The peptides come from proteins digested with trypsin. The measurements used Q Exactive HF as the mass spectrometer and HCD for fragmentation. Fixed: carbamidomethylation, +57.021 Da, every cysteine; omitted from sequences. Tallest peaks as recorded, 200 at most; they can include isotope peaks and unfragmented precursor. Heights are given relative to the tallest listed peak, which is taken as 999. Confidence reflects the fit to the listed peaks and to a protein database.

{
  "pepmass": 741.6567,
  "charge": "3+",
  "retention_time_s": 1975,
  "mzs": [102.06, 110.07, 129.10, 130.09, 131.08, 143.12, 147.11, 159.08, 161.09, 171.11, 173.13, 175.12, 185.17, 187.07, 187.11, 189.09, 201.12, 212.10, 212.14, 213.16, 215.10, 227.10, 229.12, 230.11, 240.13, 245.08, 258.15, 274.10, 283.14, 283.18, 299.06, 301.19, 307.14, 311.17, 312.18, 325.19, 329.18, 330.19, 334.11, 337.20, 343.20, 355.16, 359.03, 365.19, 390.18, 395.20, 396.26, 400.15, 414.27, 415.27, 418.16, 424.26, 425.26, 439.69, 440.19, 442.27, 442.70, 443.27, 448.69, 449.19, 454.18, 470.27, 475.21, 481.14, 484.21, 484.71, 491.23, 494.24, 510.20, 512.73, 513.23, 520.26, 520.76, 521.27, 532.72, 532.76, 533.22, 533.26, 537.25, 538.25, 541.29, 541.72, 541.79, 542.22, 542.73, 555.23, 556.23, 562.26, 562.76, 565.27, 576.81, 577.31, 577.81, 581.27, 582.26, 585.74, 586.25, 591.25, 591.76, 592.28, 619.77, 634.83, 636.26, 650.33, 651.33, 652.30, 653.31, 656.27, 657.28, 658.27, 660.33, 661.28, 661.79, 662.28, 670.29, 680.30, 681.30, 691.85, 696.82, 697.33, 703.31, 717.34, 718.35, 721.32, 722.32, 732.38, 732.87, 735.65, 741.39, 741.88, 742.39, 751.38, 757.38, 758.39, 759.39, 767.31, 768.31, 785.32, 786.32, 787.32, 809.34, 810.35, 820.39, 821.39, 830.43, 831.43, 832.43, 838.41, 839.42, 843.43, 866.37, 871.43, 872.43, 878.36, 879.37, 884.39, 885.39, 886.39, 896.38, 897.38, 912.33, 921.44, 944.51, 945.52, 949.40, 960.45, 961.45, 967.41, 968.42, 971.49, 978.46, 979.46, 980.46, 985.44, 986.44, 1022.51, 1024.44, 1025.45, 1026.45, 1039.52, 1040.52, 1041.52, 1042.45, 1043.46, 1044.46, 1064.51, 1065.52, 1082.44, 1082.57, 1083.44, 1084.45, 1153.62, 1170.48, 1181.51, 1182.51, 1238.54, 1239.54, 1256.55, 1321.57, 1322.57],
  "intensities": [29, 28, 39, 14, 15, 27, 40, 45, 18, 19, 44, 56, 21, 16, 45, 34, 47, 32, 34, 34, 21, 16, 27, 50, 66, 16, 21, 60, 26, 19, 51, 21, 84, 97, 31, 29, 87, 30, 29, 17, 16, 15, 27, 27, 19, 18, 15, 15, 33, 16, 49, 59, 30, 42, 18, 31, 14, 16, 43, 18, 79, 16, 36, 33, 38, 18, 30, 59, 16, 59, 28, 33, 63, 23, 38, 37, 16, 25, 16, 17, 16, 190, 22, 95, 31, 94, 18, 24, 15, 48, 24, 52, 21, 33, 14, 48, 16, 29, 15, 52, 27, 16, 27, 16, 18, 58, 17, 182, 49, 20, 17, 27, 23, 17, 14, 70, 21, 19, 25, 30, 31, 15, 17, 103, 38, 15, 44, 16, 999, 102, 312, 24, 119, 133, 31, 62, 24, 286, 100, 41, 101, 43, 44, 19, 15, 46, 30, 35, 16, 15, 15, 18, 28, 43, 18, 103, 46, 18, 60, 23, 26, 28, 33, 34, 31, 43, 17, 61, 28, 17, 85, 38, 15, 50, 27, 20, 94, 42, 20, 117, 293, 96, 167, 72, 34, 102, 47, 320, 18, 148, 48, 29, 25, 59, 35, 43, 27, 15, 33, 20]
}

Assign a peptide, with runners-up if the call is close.
  GLGHEADESADVGTVETTM[Oxidation]CK - 0.99

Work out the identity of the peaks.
{"102.06": "immonium E", "110.07": "immonium H", "129.10": "y1-H2O", "130.09": "y1-NH3", "131.08": "int SA-CO", "143.12": "a2", "147.11": "y1", "159.08": "int SA", "171.11": "b2", "173.13": "int TV-CO", "187.07": "int AD", "187.11": "int DV-CO", "201.12": "int TV", "215.10": "int DV", "229.12": "int VE", "240.13": "int VGT-H2O", "245.08": "int DE", "258.15": "int VGT", "274.10": "int SAD", "283.14": "b6^2", "307.14": "y2", "337.20": "a4", "365.19": "b4", "390.18": "y3-CH4SO", "439.69": "b9-H2O^2", "440.19": "b9-H2O^2 iso1", "442.70": "y7^2", "448.69": "b9^2", "449.19": "b9^2 iso1", "454.18": "y3", "475.21": "b10-H2O^2", "484.21": "b10^2", "484.71": "b10^2 iso1", "491.23": "y4-CH4SO", "494.24": "b5", "512.73": "y9-H2O^2", "513.23": "y9-H2O^2 iso1", "532.72": "b11-H2O^2", "533.22": "b11-H2O^2 iso1", "541.72": "b11^2", "542.22": "b11^2 iso1", "542.73": "b11^2 iso2", "555.23": "y4", "556.23": "y4 iso1", "562.26": "y10-H2O^2", "562.76": "y10-H2O^2 iso1", "565.27": "b6", "582.26": "b12-H2O^2", "591.25": "b12^2", "591.76": "b12^2 iso1", "592.28": "y5-CH4SO", "619.77": "b13^2", "652.30": "a7", "653.31": "a7 iso1", "656.27": "y5", "657.28": "y5 iso1", "661.28": "b14-H2O^2", "661.79": "b14-H2O^2 iso1", "662.28": "b14-H2O^2 iso2", "670.29": "b14^2", "680.30": "b7", "681.30": "b7 iso1", "721.32": "y6-CH4SO", "722.32": "y6-CH4SO iso1", "735.65": "prec-H2O^3", "767.31": "y6-H2O", "768.31": "y6-H2O iso1", "785.32": "y6", "786.32": "y6 iso1", "787.32": "y6 iso2", "809.34": "b8", "810.35": "b8 iso1", "820.39": "y7-CH4SO", "821.39": "y7-CH4SO iso1", "866.37": "y7-H2O", "878.36": "b9-H2O", "879.37": "b9-H2O iso1", "884.39": "y7", "885.39": "y7 iso1", "886.39": "y7 iso2", "896.38": "b9", "897.38": "b9 iso1", "921.44": "y8-CH4SO", "949.40": "b10-H2O", "967.41": "b10", "968.42": "b10 iso1", "978.46": "y9-CH4SO", "979.46": "y9-CH4SO iso1", "980.46": "y9-CH4SO iso2", "985.44": "y8", "986.44": "y8 iso1", "1024.44": "y9-H2O", "1025.45": "y9-H2O iso1", "1026.45": "y9-H2O iso2", "1042.45": "y9", "1043.46": "y9 iso1", "1044.46": "y9 iso2", "1082.44": "b11", "1083.44": "b11 iso1", "1084.45": "b11 iso2", "1181.51": "b12", "1182.51": "b12 iso1", "1238.54": "b13", "1239.54": "b13 iso1", "1256.55": "y11", "1321.57": "b14-H2O", "1322.57": "b14-H2O iso1"}

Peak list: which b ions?
b2, b4, b5, b6, b7, b8, b9, b10, b11, b12, b13 and b14.

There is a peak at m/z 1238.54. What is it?
Peak m/z 1238.54 -> b13: the first 13 residues (GLGHEADESADVG), charge 1+.

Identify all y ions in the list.
y1, y2, y3, y4, y5, y6, y7, y8, y9 and y11.